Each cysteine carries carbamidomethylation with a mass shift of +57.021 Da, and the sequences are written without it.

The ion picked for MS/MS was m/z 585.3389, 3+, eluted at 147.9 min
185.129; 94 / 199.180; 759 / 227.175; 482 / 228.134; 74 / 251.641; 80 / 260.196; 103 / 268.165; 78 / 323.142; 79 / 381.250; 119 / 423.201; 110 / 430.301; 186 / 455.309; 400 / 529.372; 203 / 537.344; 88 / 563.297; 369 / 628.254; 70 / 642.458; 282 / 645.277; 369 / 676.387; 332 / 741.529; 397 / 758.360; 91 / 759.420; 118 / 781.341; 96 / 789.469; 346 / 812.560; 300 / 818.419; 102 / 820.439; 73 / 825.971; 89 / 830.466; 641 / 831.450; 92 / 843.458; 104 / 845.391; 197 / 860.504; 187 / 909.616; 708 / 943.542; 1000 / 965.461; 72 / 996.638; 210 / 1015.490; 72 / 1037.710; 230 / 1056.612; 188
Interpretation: KNAGNCLSPAVIVGLLK
Match probability: 99%
Modifications: only the fixed ones | Formula: C77H136N22O22S | Calculated monoisotopic mass: 1752.9920 Da | Matched intensity: 41% | Protein's organism: Homo sapiens
Interpreted peaks:
- y2, 260.196
- y4, 430.301
- y5, 529.372
- y6, 642.458
- y7, 741.529
- y8, 812.560
- y9, 909.616
- y9 2+, 455.309
- y10, 996.638
- b6, 645.277
- b6 2+, 323.142
- b7, 758.360
- b8, 845.391
- b8 2+, 423.201
- b6-NH3, 628.254
- PAV internal, 268.165
- PAVI internal, 381.250

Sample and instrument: The sample originates from Homo sapiens. A methods benchmark asking whether a fast online 2D SCX-RP UHPLC-MS/MS workflow can match or beat long-gradient 1D RP UHPLC-MS/MS for proteome coverage, given total analysis time and sample amount. A human cell lysate digest was analysed by 1D runs with gradients from 45 to 600 min in triplicate, and by 2D runs with short or long gradients over SCX salt-step fractions. Sample conditions: material: cell lysate tryptic digest; method: 1D RP UHPLC-MS/MS, 240 min gradient. Fragmentation method: HCD.